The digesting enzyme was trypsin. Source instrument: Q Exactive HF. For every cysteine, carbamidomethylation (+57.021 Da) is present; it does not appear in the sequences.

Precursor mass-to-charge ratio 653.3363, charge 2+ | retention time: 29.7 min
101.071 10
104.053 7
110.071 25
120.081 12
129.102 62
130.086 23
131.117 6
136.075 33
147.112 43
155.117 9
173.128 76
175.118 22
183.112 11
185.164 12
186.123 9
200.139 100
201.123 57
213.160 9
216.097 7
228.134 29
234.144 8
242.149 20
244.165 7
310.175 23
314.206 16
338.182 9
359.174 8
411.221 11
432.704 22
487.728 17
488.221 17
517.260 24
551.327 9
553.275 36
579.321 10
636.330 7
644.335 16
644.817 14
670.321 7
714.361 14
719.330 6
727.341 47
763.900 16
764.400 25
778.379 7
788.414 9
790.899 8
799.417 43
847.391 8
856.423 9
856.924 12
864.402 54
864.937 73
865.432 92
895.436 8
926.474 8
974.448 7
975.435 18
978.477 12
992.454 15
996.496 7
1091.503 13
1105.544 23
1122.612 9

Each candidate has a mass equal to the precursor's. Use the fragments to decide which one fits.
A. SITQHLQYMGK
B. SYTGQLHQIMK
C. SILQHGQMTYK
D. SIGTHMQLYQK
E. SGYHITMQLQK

Answer: C

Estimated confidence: near certain, 99%
Peak identities: immonium Q 101.071, immonium M 104.053, immonium H 110.071, y1-H2O 129.102, y1-NH3 130.086, immonium Y 136.075, y1 147.112, a2 173.128, b2-H2O 183.112, b2 201.123, internal LQ 242.149, y2 310.175, b3 314.206, y3 411.221, y7^2 432.704, y8-H2O^2 487.728, y8-NH3^2 488.221, a5 551.327, y9^2 553.275, b5 579.321, prec-NH3^2 644.817, y5 670.321, y6 727.341, b7 764.400, y7 864.402, b8 895.436, y8-H2O 974.448, y8-NH3 975.435, b9-H2O 978.477, y8 992.454, b9 996.496, y9 1105.544